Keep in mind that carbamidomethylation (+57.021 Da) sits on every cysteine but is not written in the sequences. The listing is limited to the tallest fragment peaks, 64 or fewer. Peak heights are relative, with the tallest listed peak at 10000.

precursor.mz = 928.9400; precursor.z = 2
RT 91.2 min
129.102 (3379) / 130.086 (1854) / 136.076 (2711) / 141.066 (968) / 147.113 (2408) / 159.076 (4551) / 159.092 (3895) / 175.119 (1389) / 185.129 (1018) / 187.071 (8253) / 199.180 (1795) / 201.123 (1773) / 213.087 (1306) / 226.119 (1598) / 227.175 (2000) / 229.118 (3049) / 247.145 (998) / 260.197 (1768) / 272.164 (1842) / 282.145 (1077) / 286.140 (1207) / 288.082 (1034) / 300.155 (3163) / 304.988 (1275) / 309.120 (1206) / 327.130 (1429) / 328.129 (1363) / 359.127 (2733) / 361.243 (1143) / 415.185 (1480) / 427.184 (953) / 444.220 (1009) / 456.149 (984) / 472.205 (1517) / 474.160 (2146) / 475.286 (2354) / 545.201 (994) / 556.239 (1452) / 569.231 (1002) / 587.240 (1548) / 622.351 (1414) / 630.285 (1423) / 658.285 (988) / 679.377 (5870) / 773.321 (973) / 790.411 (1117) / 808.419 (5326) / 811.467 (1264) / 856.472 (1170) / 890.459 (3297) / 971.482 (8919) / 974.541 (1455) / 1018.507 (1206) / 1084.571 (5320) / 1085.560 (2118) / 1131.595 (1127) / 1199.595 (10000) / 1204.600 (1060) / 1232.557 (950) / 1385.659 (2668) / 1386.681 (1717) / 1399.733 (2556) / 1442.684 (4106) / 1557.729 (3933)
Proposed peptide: DALDGWDLYEGFNTLK (prob. 99%)
Elemental formula: C85H121N19O28; Monoisotopic mass: 1855.8628 Da; Error: +1.4 ppm; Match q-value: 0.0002; Precursor neutral mass: 1855.865 Da
Marked peaks: {"y10": 1199.595, "y8": 971.482, "b2": 187.071, "y6": 679.377, "y7": 808.419, "y9": 1084.571, "a2": 159.076, "y12": 1442.684, "y13": 1557.729, "immonium W": 159.092, "y1-H2O": 129.102, "b3": 300.155, "internal LD": 229.118, "immonium Y": 136.076, "y11": 1385.659, "y1": 147.113, "y4": 475.286, "internal DGWD": 474.160, "y1-NH3": 130.086, "a3": 272.164, "internal LD-CO": 201.123, "y2": 260.197, "b5": 472.205, "b4": 415.185, "a6": 630.285, "y5": 622.351, "internal LDG": 286.140, "y3": 361.243, "y7-H2O": 790.411, "b3-H2O": 282.145, "internal AL": 185.129, "b6": 658.285, "b7": 773.321}

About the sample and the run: Digested with trypsin. The measurements used Q Exactive HF-X as the mass spectrometer and HCD for fragmentation.